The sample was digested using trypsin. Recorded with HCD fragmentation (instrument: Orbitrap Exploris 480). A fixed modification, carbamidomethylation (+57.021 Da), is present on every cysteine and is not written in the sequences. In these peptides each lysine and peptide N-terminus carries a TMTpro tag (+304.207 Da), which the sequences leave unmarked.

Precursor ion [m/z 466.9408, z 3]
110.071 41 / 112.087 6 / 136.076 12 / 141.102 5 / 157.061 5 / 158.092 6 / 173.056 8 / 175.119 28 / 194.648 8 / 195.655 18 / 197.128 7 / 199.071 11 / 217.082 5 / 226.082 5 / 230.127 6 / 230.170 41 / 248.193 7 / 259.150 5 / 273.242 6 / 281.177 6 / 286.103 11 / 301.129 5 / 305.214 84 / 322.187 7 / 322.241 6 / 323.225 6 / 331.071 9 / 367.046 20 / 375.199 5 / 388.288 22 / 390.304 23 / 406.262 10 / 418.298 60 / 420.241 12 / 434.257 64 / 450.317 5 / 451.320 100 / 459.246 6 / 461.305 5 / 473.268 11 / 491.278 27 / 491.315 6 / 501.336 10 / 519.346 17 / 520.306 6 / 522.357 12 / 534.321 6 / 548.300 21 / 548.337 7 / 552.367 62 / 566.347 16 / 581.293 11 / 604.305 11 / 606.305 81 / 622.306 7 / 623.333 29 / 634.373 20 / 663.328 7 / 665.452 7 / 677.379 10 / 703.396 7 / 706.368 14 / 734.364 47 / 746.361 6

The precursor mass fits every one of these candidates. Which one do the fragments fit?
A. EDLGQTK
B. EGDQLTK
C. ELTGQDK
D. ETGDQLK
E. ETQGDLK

B fits best. How many b and y ions match? 3 for A, 7 for B, 3 for C, 2 for D and 2 for E.

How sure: 98%
Explained peaks: 451.320 [y1 +K], 552.367 [y2 +T], 665.452 [y3 +L], 434.257 [b1 +E], 491.278 [b2 +G], 606.305 [b3 +D], 734.364 [b4 +Q], 473.268 [b2-H2O], 406.262 [a1], 706.368 [a4], 305.214 [whole tag]